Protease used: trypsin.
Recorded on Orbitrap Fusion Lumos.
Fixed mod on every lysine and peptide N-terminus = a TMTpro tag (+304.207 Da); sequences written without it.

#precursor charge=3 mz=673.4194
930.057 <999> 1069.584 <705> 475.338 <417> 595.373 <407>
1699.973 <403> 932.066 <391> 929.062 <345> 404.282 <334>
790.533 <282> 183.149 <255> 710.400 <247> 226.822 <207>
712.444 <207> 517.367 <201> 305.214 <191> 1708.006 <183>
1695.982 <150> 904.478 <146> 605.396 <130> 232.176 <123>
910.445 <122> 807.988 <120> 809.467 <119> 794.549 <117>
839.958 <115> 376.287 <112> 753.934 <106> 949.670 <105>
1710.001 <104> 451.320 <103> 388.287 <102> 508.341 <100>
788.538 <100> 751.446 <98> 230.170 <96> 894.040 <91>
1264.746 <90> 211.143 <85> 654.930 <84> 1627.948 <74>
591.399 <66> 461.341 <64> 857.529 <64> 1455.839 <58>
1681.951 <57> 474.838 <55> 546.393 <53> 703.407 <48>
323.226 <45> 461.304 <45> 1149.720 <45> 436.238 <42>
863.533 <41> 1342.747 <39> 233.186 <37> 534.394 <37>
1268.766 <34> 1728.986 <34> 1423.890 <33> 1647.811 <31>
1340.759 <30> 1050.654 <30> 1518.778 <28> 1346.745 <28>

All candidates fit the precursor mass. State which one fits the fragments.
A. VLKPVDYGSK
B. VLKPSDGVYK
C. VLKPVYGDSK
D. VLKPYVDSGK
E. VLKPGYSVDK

D (VLKPYVDSGK). Match counts for b and y ions: 11 for A, 8 for B, 10 for C, 16 for D and 8 for E.

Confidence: confident
Annotated peaks: 451.32: y1, 508.34: y2, 595.37: y3, 710.40: y4, 809.47: y5, 1069.58: y7, 751.45: y8++, 807.99: y9++, 404.28: b1, 517.37: b2, 949.67: b3, 475.34: b3++, 605.40: b5++, 654.93: b6++, 1423.89: b7, 712.44: b7++, 376.29: a1, 305.21: cleaved tag